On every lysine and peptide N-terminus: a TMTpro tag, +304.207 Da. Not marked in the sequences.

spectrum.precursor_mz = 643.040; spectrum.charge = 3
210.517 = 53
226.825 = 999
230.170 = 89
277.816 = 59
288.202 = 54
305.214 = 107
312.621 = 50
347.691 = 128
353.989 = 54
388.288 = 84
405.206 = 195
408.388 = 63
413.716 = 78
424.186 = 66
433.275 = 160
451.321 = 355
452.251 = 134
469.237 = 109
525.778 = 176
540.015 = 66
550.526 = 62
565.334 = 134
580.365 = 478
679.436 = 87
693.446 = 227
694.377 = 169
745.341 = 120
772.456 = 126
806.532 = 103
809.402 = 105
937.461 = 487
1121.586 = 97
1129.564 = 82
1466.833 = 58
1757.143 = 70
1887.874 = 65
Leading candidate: M[Oxidation]LEDQLALLEK - 80% or M[Oxidation]LEDQLAILEK - 20%
Measured neutral mass: 1926.098 Da
Fragment matches (best match):
305.214: tag ion
451.321: y1
452.251: b1
565.334: b2
580.365: y2
693.446: y3
694.377: b3
806.532: y4
809.402: b4
937.461: b5
1121.586: b7

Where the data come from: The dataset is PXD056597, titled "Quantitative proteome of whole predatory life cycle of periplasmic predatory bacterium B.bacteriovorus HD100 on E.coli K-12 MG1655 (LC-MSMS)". Organism(s): Bdellovibrio bacteriovorus HD100. The sample: strain: HD100 and K-12 MG1655; material: cell pellet; genotype: wild type; medium: Ca/HEPES buffer. Proteins were digested with trypsin. The spectra were recorded on Orbitrap Fusion Lumos.